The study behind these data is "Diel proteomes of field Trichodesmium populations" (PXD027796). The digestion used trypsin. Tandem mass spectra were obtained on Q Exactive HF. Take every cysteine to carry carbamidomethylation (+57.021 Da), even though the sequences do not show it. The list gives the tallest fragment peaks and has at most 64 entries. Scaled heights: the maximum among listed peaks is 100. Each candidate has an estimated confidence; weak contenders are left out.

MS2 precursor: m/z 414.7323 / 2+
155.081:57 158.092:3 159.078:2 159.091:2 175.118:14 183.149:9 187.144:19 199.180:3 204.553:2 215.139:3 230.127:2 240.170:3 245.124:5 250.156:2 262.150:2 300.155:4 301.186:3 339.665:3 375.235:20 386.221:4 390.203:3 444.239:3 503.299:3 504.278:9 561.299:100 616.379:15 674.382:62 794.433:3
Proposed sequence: GPLGELSR - 99%
Monoisotopic mass: 827.4501 Da
Matched intensity: 79%
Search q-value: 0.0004
Order not shown by the fragments: none
Ions assigned:
ion	m/z
y1 +R	175.12
y2 +S	262.15
y3 +L	375.24
y4 +E	504.28
y5 +G	561.30
y6 +L	674.38
y7++ +P	386.22
b2 +GP	155.08
y1-NH3	158.09
y2-NH3	245.12
b3-H2O	250.16
a3	240.17
int. LGE	300.16